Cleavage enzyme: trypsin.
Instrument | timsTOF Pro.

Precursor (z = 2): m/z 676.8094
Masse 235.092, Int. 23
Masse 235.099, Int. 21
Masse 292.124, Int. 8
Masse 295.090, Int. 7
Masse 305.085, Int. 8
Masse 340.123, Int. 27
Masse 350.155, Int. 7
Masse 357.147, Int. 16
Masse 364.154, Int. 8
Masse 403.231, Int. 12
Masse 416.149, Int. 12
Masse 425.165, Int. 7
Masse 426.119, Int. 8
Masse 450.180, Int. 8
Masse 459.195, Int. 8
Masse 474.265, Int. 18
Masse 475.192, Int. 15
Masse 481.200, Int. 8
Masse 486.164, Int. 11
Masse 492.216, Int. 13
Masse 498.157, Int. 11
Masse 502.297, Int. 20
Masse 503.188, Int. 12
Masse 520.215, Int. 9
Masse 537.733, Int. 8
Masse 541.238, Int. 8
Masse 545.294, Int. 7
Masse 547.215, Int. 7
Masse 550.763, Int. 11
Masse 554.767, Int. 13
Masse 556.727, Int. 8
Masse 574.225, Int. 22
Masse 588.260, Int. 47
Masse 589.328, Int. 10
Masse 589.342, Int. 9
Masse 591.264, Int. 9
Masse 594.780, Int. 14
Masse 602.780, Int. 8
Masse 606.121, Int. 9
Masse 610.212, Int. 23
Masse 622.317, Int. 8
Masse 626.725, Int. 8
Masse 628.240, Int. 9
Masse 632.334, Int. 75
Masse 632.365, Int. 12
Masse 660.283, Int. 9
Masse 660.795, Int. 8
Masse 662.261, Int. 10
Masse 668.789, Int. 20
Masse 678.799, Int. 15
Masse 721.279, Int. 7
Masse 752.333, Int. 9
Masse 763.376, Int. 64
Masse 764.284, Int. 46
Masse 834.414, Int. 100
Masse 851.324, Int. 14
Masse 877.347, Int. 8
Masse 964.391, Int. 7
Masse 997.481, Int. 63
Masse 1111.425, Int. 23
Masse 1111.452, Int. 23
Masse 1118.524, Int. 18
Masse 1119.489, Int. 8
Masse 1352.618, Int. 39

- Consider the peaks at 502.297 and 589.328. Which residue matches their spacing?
  The gap is 87.031, which matches serine (S), residue mass 87.032.

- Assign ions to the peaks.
  235.092 (y2); 450.180 (y5); 610.212 (y6); 764.284 (y8); 851.324 (y9); 1111.425 (y11); 502.297 (b4); 589.328 (b5); 1118.524 (b11); 550.763 (b11-H2O++)

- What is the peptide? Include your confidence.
  1. KIPYSPGC[Carbamidomethyl]GSASE	99%

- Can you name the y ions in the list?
  y2, y5, y6, y8, y9 and y11.